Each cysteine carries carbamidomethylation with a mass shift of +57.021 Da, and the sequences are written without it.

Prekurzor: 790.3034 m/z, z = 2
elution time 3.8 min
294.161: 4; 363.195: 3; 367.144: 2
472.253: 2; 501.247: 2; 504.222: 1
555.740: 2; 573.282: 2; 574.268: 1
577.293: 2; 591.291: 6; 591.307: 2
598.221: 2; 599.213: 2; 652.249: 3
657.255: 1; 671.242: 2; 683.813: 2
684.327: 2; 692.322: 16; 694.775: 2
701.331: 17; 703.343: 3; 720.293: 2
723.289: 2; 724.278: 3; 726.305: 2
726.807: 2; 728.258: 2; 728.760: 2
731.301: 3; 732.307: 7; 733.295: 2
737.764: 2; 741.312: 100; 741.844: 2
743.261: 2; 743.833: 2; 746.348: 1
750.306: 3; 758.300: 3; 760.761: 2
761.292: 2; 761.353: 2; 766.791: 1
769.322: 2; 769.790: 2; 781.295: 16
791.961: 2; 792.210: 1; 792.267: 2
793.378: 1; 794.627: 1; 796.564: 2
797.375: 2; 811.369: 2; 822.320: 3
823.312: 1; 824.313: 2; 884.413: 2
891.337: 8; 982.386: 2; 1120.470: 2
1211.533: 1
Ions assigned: 363.20 (y3 +STR), 591.29 (y5 +PM), 758.30 (y6 +S(ph)), 982.39 (y8 +SH), 598.22 (b4), 822.32 (b6 +SH), 573.28 (y5-H2O), 574.27 (y5-NH3), 797.38 (y7-H3PO4), 884.41 (y8-H3PO4), 891.34 (b7-H3PO4), 741.31 (parent-H3PO4^2), 781.30 (parent-H2O^2)
Call: RHS(ph)HSHS(ph)PMSTR (good)
Monoisotopic mass: 1578.5912 Da | Precursor mass error: +0.6 ppm | Matched intensity: 53% | Cleavages seen: 4 of 11 | Order taken from the database: R1-H4, S5-H6, P8-M9, S10-R12

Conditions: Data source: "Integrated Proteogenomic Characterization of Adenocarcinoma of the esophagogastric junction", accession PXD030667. Sample origin: Homo sapiens. Proteins were subjected to digestion with trypsin. Tandem mass spectra were obtained on autoflex.